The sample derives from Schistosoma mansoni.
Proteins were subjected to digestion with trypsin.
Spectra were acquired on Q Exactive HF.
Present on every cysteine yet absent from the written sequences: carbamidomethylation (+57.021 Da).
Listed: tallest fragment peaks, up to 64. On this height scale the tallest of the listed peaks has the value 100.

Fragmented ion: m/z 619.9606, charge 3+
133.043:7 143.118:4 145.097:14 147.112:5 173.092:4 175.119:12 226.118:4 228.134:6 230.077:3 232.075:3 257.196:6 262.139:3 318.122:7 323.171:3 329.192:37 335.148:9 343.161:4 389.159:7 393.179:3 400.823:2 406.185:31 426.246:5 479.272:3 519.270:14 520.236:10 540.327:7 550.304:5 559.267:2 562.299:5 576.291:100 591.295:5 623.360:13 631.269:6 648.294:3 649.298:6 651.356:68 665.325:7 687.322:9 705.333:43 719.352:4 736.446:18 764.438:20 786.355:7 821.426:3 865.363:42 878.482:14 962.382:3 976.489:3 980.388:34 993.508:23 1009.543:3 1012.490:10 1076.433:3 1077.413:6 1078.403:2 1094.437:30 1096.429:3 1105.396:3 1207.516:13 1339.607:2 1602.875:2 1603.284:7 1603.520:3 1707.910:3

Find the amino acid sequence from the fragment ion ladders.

A precursor at m/z 619.9606 with charge 3+ means a neutral mass of 1856.860 Da.

y ions: C-terminus first, starting mass water plus a proton (19.018):
y1 175.119: +156.101 = R
y2 335.148: +160.029 = C(+57.02)
y3 406.185: +71.037 = A
y4 519.270: +113.085 = L/I
y5 576.291: +57.021 = G
y6 705.333: +129.042 = E
y7 865.363: +160.030 = C(+57.02)
y8 980.388: +115.025 = D
y9 1094.437: +114.049 = N
y10 1207.516: +113.079 = L/I
What is left from the last y ion to MH+: 650.35 = an unread stretch

b series read N-terminus first; origin at a proton (1.007):
b2 173.092: +172.085 = possibly A + T
b3 329.192: +156.100 = R
b4 426.246: +97.054 = P
b6 651.356: +225.110 = possibly P + Q
b7 764.438: +113.082 = L/I
b8 878.482: +114.044 = N
b9 993.508: +115.026 = D
b? 1339.607: +346.099 = possibly C(+57.02) + W

That gives [172.085 Da]RP[225.110 Da]LNDCEGLACR; these steps do not settle the rest. L stands for leucine or isoleucine, which have the same mass.

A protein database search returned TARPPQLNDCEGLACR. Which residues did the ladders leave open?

TA weighs 172.085, for the gap of 172.085.
PQ weighs 225.111, for the gap of 225.110.
The whole peptide comes to 1856.862 Da, against 1856.860 measured.

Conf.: 0.99
Identified fragments: 133.043 immonium C(cam), 145.097 a2, 173.092 b2, 175.119 y1, 226.118 int. PQ, 228.134 int. LN, 230.077 int. ND, 232.075 int. AC, 318.122 y2-NH3, 323.171 int. PPQ, 329.192 b3, 335.148 y2, 343.161 int. LND, 389.159 y3-NH3, 406.185 y3, 426.246 b4, 479.272 int. RPPQ, 519.270 y4, 559.267 y5-NH3, 576.291 y5, 623.360 a6, 651.356 b6, 665.325 int. PPQLND, 687.322 y6-H2O, 705.333 y6, 736.446 a7, 764.438 b7, 865.363 y7, 878.482 b8, 962.382 y8-H2O, 976.489 b9-NH3, 980.388 y8, 993.508 b9, 1077.413 y9-NH3, 1094.437 y9, 1207.516 y10, 1339.607 b12